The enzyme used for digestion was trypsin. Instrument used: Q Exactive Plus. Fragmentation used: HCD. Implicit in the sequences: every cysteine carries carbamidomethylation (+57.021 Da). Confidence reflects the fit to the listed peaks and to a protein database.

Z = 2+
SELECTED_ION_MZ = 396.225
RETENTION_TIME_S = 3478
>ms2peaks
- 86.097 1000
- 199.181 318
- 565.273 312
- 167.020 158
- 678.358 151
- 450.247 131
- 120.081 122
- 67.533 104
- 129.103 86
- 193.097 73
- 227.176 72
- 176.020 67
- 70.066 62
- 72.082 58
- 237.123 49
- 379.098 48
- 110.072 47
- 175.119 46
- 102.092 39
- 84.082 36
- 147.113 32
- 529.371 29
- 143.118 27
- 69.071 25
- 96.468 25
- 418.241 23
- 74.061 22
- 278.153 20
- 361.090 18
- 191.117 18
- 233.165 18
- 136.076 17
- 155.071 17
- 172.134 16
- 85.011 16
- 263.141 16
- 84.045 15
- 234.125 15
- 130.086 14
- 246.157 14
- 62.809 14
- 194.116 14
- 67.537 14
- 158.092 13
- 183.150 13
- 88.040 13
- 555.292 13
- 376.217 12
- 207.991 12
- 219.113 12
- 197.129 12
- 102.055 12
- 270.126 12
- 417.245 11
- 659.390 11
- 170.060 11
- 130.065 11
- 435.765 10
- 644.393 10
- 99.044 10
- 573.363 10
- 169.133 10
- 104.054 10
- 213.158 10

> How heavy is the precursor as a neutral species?
In daltons, 790.435, from (m/z − 1.00728) × 2.

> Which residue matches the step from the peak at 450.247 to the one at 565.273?
Measured gap 115.026 versus residue mass 115.027: a match to aspartate (D).

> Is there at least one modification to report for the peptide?
Nope.

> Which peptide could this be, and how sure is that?
1. ILDGFAR | 95%

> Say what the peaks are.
{"86.097": "imm. L/I", "88.040": "imm. D", "120.081": "imm. F", "158.092": "y1-NH3+", "175.119": "y1+", "191.117": "FA-CO internal", "199.181": "a2+", "219.113": "FA internal", "227.176": "b2+", "246.157": "y2+", "450.247": "y4+", "565.273": "y5+", "678.358": "y6+"}

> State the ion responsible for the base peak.
The peak at m/z 86.097 is assigned to imm. L/I, which represents the immonium ion of leucine or isoleucine.

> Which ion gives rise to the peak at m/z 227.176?
m/z 227.176 corresponds to b2+, i.e. the first 2 residues (IL), charge 1+.

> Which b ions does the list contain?
b2.